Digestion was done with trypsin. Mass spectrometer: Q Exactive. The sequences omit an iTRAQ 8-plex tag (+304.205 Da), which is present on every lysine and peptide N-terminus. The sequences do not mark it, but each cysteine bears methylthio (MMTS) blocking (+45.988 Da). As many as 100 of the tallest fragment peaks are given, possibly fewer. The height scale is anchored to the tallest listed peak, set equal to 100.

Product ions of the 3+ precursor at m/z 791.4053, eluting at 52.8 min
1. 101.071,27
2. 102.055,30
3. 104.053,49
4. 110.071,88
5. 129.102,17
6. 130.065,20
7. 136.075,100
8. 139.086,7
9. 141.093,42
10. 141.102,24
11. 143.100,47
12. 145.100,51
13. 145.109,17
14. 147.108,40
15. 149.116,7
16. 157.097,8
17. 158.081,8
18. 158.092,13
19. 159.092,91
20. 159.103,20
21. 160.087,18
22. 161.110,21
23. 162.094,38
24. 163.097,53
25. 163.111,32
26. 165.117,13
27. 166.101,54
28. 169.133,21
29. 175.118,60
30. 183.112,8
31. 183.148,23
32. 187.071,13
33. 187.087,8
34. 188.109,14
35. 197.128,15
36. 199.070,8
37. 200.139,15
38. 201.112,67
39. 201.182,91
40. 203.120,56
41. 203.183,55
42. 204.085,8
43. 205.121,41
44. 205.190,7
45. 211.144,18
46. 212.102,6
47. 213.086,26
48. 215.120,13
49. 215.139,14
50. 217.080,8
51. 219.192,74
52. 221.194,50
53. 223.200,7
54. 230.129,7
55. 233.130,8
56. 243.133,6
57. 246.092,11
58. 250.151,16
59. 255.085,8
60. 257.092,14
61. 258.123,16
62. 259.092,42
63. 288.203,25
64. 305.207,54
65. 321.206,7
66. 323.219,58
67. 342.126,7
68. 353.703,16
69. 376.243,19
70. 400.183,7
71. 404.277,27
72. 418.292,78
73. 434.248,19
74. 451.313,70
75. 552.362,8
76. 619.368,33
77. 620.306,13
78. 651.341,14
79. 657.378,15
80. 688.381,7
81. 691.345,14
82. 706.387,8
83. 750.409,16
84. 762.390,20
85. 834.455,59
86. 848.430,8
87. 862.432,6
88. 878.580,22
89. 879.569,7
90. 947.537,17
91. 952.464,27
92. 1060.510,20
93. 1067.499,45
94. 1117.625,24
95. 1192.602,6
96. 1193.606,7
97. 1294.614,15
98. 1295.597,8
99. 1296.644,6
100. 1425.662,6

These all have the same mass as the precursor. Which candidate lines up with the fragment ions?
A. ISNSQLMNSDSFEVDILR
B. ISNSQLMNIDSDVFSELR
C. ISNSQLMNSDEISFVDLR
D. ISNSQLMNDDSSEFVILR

Choice B, ISNSQLMNIDSDVFSELR. Ion types: b and y; matched: 8 for A, 12 for B, 8 for C and 8 for D.

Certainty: near certain, 99%
Assigned peaks: 175.118 = y1, 288.203 = y2, 651.341 = y5, 750.409 = y6, 952.464 = y8, 1067.499 = y9, 1294.614 = y11, 1425.662 = y12, 418.292 = b1, 619.368 = b3, 706.387 = b4, 834.455 = b5, 947.537 = b6, 1192.602 = b8, 158.092 = y1-NH3, 688.381 = b4-H2O, 101.071 = immonium Q, 102.055 = immonium E, 104.053 = immonium M, 1193.606 = b8 13C